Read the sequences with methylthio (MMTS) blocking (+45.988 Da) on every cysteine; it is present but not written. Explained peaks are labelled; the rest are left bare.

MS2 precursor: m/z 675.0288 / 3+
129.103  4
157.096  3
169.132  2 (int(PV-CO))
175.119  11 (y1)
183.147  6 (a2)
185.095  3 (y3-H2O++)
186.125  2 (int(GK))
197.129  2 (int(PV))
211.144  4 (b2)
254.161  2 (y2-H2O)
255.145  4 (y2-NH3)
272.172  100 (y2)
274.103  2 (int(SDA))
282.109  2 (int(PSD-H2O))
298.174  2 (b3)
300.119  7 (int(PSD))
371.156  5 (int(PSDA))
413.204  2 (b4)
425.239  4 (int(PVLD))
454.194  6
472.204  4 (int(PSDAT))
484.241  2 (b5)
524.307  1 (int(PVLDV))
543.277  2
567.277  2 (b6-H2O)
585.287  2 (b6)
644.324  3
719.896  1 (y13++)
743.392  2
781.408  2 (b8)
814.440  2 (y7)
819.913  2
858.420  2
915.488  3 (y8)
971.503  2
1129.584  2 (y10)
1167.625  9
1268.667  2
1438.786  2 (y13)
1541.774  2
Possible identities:
#1 LPSDATPVLDVTGKELDPR - 0.99
Modifications: none; Formula: C88H147N23O31; Monoisotopic mass: 2022.0633 Da; Precursor error: +0.6 ppm; Matched intensity: 83%; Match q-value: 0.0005

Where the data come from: Taxon: Solanum tuberosum. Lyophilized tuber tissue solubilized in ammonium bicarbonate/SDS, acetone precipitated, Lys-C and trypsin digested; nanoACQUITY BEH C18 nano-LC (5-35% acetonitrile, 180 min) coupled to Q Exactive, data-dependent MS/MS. The sample: material: tuber tissue. Protein cleavage by trypsin. Recorded on Q Exactive.